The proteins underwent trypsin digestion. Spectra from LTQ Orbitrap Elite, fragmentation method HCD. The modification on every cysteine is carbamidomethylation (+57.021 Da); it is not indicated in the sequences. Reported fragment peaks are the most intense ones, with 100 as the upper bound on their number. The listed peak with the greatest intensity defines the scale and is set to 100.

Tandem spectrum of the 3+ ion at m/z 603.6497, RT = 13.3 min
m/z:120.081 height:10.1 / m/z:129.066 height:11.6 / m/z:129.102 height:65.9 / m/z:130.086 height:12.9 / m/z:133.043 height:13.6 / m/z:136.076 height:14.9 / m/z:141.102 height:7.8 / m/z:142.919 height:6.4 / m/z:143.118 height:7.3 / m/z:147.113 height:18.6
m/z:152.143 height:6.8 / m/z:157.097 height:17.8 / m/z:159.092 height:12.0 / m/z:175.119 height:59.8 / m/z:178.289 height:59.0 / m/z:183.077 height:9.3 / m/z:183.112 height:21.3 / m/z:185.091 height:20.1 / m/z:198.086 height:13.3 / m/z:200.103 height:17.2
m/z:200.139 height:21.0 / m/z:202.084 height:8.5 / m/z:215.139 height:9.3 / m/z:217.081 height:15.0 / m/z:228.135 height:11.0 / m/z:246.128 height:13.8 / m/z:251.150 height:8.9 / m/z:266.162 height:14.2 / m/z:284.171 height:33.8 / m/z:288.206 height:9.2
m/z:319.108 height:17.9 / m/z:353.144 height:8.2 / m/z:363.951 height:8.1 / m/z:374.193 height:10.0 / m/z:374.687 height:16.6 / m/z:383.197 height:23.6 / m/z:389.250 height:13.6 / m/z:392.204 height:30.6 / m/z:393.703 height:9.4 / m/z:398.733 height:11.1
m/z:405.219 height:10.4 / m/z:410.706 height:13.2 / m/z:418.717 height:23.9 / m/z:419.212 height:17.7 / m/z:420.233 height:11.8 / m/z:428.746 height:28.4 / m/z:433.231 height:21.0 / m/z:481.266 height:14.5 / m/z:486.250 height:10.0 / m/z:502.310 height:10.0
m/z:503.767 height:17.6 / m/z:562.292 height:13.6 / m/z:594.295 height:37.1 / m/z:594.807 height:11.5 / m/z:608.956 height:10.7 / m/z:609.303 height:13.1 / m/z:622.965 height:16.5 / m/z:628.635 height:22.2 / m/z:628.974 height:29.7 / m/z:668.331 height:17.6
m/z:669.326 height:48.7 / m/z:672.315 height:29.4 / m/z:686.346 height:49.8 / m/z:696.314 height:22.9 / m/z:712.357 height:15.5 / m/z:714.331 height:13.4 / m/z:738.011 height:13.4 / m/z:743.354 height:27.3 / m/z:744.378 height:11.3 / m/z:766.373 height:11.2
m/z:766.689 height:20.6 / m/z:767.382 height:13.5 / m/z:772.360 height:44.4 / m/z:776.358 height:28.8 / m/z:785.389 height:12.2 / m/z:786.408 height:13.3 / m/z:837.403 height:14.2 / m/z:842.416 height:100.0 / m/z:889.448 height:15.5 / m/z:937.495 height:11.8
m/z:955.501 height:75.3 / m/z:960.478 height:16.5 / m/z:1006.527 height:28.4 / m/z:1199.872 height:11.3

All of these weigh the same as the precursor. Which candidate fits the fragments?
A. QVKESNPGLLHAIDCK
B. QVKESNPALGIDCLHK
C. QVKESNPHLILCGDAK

QVKESNPALGIDCLHK (B). Matched b and y ions per candidate: 6 for A, 10 for B and 5 for C.

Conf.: 99%
Fragment annotation:
| m/z | ion |
|---|---|
| 147.11 | y1 |
| 284.17 | y2 |
| 672.32 | y5 |
| 785.39 | y6 |
| 842.42 | y7 |
| 955.50 | y8 |
| 562.29 | y10^2 |
| 228.14 | b2 |
| 686.35 | b6 |
| 392.20 | b7^2 |
| 129.10 | y1-H2O |
| 130.09 | y1-NH3 |
| 266.16 | y2-H2O |
| 767.38 | y6-H2O |
| 937.50 | y8-H2O |
| 668.33 | b6-H2O |
| 669.33 | b6-NH3 |
| 766.37 | b7-NH3 |
| 383.20 | b7-H2O^2 |
| 837.40 | b8-NH3 |
| 418.72 | b8-H2O^2 |
| 419.21 | b8-NH3^2 |
| 1006.53 | b10-H2O |
| 503.77 | b10-H2O^2 |
| 200.14 | a2 |
| 133.04 | imm. C(cam) |